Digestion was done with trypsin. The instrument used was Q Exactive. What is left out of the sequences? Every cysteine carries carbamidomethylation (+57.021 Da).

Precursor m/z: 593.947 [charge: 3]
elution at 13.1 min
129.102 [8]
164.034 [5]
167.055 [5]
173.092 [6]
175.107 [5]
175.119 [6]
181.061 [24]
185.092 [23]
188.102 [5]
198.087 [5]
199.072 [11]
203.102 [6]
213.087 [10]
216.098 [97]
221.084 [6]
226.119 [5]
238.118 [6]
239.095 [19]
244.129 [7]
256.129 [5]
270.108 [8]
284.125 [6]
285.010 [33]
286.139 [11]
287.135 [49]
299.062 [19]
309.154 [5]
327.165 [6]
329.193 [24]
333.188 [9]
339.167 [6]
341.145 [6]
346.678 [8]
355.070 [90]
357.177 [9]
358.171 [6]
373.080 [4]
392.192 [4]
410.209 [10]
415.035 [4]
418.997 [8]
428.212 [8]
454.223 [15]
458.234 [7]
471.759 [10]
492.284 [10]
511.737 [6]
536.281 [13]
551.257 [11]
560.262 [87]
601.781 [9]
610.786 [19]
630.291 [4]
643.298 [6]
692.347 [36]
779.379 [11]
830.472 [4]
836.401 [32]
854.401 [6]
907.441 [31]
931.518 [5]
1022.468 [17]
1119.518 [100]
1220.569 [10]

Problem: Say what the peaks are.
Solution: y(1) +R (175.119); y(3) +GP (329.193); y(4) +E (458.234); y(6) +PH (692.347); y(6)^2 (346.678); y(7) +S (779.379); y(8) +G (836.401); y(9) +A (907.441); y(9)^2 (454.223); y(10) +D (1022.468); y(10)^2 (511.737); y(11) +P (1119.518); y(12) +T (1220.569); y(12)^2 (610.786); b(2) +SQ (216.098); b(3) +A (287.135); b(4) +A (358.171); b(6) +TT (560.262); y(11)-H2O^2 (551.257); y(12)-H2O^2 (601.781); b(2)-H2O (198.087); b(2)-NH3 (199.072); b(3)-NH3 (270.108); b(4)-NH3 (341.145); b(7)-H2O (643.298); a(2) (188.102); AT internal (173.092); TT-CO internal (175.107); SP internal (185.092); TT internal (203.102); PD internal (213.087); AAT-H2O internal (226.119); AAT internal (244.129); PDA internal (284.125)

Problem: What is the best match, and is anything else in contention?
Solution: SQAATTTPDAGSPHEGPR (almost certain, 99%)

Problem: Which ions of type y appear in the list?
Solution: y1, y3, y4, y6, y7, y8, y9, y10, y11 and y12.